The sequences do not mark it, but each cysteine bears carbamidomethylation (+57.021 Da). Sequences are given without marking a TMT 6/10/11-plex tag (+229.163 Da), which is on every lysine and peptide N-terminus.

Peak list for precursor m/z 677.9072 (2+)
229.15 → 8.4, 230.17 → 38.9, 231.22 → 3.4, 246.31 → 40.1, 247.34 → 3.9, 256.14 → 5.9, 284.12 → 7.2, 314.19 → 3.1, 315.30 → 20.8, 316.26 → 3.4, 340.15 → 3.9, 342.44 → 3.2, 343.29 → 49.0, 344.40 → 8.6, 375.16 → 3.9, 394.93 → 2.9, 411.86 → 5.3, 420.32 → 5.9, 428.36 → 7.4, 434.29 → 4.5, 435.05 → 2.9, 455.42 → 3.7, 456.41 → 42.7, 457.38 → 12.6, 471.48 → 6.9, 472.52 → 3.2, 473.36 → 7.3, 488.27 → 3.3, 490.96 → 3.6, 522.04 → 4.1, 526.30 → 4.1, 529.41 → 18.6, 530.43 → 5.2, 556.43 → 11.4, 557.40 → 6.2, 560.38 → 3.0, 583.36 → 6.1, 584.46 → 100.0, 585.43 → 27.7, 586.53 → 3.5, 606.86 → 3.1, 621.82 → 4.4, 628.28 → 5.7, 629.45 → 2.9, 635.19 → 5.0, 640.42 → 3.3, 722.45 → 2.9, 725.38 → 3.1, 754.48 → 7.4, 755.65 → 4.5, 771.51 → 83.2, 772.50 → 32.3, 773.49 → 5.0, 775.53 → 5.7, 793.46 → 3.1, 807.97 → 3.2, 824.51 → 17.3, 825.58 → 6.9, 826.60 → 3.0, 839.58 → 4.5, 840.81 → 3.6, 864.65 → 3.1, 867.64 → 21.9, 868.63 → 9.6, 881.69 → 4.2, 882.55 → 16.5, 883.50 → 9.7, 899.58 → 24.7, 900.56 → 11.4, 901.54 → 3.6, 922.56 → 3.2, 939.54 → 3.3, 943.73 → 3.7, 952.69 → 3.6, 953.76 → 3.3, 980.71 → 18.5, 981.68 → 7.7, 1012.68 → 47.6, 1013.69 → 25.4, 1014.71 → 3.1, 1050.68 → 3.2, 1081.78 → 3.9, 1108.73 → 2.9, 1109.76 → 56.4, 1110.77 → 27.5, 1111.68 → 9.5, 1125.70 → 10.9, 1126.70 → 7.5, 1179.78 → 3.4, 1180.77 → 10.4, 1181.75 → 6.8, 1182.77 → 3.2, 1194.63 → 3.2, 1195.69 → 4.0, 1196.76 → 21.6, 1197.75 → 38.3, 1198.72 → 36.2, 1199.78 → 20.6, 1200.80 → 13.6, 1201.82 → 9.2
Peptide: LLQPWLEAR
Est. probability: 0.99
Alternatives: none
Mods: only the fixed ones | Molecular formula: C61[13C]4H104N15[15N]O15 | Calculated monoisotopic mass: 1353.7972 Da | Precursor error: +2.0 ppm | Explained intensity: 61% | Backbone bonds with an ion: 7 of 8 | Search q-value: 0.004 | From protein: Clathrin heavy chain (PECAL_2P25400, A0A8J2SD23) | Taxon: Pelagomonas calceolata
Peak identities: 229.15 y_2-NH3; 246.31 y_2; 315.30 a_1; 343.29 b_1; 428.36 a_2; 456.41 b_2; 457.38 b_2+i; 556.43 a_3; 584.46 b_3; 585.43 b_3+i; 754.48 y_6-NH3; 755.65 y_6-NH3+i; 771.51 y_6; 772.50 y_6+i; 839.58 a_5; 867.64 b_5; 868.63 b_5+i; 882.55 y_7-NH3; 883.50 y_7-NH3+i; 899.58 y_7; 900.56 y_7+i; 952.69 a_6; 980.71 b_6; 981.68 b_6+i; 1012.68 y_8; 1013.69 y_8+i; 1081.78 a_7; 1109.76 b_7; 1110.77 b_7+i; 1180.77 b_8; 1181.75 b_8+i

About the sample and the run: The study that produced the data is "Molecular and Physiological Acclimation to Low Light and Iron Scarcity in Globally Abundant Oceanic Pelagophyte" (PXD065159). The sample was taken from Pelagomonas calceolata. The study examines how the marine pelagophyte Pelagomonas calceolata acclimates to combined iron and light limitation. Cultures grown at high or low light and iron replete, deplete, or iron-resupplied were sampled at day and night for TMT-labelled proteomics, pooled into five TMT 10-plex sets with internal reference channels and fractionated by high-pH chromatography. Cell pellets lysed, proteins reduced, alkylated, trypsin digested, C18 desalted, TMT10plex labelled with pooled reference channels, five sets fractionated by high-pH C18 and analysed on an LTQ Orbitrap Velos. Experimental condition: strain: CCMP1756; material: cells; medium: Aquil synthetic seawater; mixed conditions: iron replete, deplete and resupply at high and low light, day and night, plus pooled reference; fraction: 9. Enzyme: trypsin. The peptide ions were fragmented by CID; the mass spectrometer was LTQ Orbitrap Velos. Fragment masses are of low resolution, good to about 0.5 m/z.